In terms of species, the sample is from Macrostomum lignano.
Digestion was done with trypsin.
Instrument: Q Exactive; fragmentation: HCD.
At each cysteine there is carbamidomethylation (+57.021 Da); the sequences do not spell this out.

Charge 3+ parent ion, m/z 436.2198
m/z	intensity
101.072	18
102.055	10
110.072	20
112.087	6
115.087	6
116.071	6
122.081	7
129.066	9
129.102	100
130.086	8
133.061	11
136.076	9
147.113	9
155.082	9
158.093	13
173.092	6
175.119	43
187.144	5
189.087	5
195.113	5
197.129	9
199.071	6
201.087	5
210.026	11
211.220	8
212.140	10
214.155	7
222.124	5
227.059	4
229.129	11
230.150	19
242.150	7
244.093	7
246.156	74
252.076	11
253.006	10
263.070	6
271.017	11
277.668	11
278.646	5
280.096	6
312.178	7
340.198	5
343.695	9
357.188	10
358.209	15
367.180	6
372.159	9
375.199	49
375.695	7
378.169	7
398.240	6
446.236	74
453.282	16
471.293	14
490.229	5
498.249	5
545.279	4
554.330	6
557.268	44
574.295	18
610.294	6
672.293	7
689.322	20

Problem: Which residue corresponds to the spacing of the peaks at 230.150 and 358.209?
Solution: Measured gap 128.059 versus residue mass 128.059: a match to glutamine (Q).

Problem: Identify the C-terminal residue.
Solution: It is arginine (R).

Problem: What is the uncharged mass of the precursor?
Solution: The m/z less the proton mass (1.00728), all multiplied by 3, is 1305.638 Da.

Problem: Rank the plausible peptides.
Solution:
1. TKQLM[Oxidation]DQAEAR | confident, 99%

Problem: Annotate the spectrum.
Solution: Imm-Q = 101.072, Imm-E = 102.055, Imm-R-NH3 = 112.087, y1-NH3 = 158.093, int. AE-CO = 173.092, y1 = 175.119, int. AE = 201.087, b2-H2O = 212.140, int. QL-CO = 214.155, y2-NH3 = 229.129, b2 = 230.150, int. QL = 242.150, int. DQ = 244.093, y2 = 246.156, int. M[Oxidation]D = 263.070, y5-H2O++ = 278.646, b3-H2O = 340.198, y3-H2O = 357.188, b3 = 358.209, b6++ = 367.180, y3 = 375.199, y4 = 446.236, b4-H2O = 453.282, b4 = 471.293, b5-CH4SO = 554.330, y5-NH3 = 557.268, y5 = 574.295, y6-NH3 = 672.293, y6 = 689.322